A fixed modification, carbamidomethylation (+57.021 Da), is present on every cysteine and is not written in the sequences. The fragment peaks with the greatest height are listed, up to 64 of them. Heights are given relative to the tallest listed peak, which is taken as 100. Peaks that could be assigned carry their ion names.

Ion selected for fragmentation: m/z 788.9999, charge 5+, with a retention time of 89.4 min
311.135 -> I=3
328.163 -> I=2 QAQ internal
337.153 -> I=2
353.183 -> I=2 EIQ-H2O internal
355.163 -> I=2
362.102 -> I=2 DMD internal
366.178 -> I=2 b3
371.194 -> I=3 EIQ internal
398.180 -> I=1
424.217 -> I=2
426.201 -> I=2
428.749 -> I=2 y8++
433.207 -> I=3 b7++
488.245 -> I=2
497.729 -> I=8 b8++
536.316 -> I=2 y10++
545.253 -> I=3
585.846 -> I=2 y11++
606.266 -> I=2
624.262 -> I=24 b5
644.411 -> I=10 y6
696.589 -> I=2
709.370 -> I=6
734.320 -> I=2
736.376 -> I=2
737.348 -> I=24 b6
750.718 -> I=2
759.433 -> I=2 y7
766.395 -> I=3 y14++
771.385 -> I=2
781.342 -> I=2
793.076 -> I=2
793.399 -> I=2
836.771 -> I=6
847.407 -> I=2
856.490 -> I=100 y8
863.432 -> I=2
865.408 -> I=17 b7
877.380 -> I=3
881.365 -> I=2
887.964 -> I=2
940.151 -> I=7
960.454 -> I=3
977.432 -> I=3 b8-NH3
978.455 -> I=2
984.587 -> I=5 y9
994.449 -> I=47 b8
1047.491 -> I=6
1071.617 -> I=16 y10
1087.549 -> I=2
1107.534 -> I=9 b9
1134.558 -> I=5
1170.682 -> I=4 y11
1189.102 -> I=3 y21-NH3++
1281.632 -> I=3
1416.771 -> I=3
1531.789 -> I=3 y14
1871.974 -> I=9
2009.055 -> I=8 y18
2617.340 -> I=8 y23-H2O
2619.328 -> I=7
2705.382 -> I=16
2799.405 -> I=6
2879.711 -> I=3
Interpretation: LHDEEIQELQAQIQEQHVQIDMDVSKPDLTAALR 0.90
Precursor mass error: -0.1 ppm
Share of listed intensity explained: 70%
Species: Ovis aries
Observed mass: 3939.963 Da

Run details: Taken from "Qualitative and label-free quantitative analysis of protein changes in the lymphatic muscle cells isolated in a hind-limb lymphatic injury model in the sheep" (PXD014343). This sample is of Ovis aries origin. Recorded for this sample: material: primary lymphatic muscle cells (cultured); medium: DMEM high glucose with 10% fetal bovine serum; pooling: cells pooled from three sheep by leg of origin. Protein digestion was performed with trypsin. The instrument was Q Exactive.